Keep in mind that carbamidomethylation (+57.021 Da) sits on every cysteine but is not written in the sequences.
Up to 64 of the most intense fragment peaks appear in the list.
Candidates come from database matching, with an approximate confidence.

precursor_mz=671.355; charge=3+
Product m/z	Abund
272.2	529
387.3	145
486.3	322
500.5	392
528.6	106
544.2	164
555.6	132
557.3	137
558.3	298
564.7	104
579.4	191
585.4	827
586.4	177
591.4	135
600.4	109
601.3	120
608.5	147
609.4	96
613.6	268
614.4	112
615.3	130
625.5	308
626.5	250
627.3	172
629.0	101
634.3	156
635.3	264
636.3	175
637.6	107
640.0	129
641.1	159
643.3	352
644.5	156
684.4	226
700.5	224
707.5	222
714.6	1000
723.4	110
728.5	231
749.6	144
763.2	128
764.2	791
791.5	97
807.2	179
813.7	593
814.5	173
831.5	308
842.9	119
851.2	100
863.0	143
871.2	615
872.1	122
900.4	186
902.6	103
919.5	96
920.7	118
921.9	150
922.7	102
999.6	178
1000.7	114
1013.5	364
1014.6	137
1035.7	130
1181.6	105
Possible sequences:
  YHIELDELPAFVVVDPR - 99%
Elemental formula: C94H142N22O27 | Calculated monoisotopic mass: 2011.0415 Da | Backbone bonds with an ion: 10 of 16 | Protein's organism: Trypanosoma cruzi | Stretches of unproven order: Y1-E7
Marked peaks:
y2 272.2
y3 387.3
y4 486.3
y9++ 500.5
y5 585.4
y5 M+1 586.4
b10++ 591.4
y6 684.4
b12++ 714.6
b13++ 764.2
b14++ 813.7
y7 831.5
b15++ 871.2
b7 900.4
y8 902.6
b16++ 919.5
y9 999.6
y9 M+1 1000.7
b8 1013.5
b8 M+1 1014.6
b10 1181.6

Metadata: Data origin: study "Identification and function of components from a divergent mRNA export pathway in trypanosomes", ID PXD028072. Source organism: Trypanosoma cruzi Dm28c. The sample: strain: Dm28c; genotype: wild type. Digest: trypsin. MS instrument: LTQ Orbitrap XL ETD. Fragments were measured at unit resolution, so match them within 0.5 m/z.